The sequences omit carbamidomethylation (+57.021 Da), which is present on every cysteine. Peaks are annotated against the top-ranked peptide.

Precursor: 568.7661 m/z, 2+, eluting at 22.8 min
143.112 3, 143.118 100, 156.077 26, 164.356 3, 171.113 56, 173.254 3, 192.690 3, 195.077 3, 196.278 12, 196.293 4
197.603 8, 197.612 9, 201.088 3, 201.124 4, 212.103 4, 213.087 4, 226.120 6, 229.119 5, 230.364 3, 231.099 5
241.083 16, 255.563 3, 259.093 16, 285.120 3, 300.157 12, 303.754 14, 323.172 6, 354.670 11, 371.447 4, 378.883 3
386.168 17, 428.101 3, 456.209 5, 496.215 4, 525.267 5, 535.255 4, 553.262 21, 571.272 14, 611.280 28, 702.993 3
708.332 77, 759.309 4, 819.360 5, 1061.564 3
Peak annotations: y1 +H 156.077, y2 +E 285.120, y3 +T 386.168, y5 +PQ 611.280, y6 +P 708.332, y6²⁺ 354.670, b2 +AV 171.113, b3 +E 300.157, y4-H2O 496.215, y7-H2O 819.360, a2 143.118, int(VE-CO) 201.124, int(TE-H2O) 213.087, int(PQ) 226.120, int(VE) 229.119, int(TE) 231.099, int(EE-H2O) 241.083, int(EE) 259.093, int(PPQ) 323.172, int(PQTE) 456.209, int(PPQTE) 553.262
Interpretation: AVEEPPQTEH [confident]
Molecular formula: C48H73N13O19 | Calculated monoisotopic mass: 1135.5146 Da | Backbone bonds with an ion: 7 of 9 | Taxon: Equus caballus | Order not fixed by the main ion series: A1-V2, P6-Q7

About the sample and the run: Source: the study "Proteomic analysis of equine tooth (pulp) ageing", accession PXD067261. The origin of the sample is Equus caballus. Sample conditions: material: dental pulp of cheek tooth; extract: guanidine hydrochloride extract. Proteolytic enzyme: trypsin. Spectra from Q Exactive HF.